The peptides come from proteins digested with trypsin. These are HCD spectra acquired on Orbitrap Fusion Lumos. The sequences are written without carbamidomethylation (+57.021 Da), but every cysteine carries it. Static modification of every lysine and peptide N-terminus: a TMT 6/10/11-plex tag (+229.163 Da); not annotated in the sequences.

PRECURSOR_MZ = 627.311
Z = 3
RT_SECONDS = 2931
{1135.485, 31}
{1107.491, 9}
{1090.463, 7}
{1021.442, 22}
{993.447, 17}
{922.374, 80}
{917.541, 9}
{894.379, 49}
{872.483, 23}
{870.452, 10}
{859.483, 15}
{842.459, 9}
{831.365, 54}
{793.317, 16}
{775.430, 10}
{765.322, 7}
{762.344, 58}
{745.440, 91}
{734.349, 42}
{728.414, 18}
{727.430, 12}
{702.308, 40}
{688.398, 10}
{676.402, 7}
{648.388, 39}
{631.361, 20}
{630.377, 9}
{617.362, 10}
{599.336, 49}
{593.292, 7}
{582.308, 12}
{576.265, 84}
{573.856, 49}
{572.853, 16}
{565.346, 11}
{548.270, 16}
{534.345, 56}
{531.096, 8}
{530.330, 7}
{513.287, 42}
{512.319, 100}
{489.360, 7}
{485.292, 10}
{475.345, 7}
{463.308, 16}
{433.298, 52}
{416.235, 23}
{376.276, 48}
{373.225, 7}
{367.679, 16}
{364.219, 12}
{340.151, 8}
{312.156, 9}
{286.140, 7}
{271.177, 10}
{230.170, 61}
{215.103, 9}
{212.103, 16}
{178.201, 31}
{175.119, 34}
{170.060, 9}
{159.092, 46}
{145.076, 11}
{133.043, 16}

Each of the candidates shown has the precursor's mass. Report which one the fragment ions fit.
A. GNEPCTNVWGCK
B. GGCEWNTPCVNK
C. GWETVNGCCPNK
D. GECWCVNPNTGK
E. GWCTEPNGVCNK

Chosen: D (GECWCVNPNTGK). Per candidate, the matched b and y ions number 1 for A, 1 for B, 1 for C, 13 for D and 2 for E.

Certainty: confident
Assigned peaks: 376.276 y1+, 433.298 y2+, 534.345 y3+, 648.388 y4+, 745.440 y5+, 373.225 y5++, 859.483 y6+, 416.235 b2+, 576.265 b3+, 762.344 b4+, 922.374 b5+, 1021.442 b6+, 1135.485 b7+, 630.377 y4-H2O+, 631.361 y4-NH3+, 727.430 y5-H2O+, 728.414 y5-NH3+, 364.219 y5-H2O++, 842.459 y6-NH3+, 548.270 a3+, 734.349 a4+, 894.379 a5+, 993.447 a6+, 1107.491 a7+, 212.103 internal NP, 133.043 C(cam) immonium, 159.092 W immonium, 230.170 cleaved tag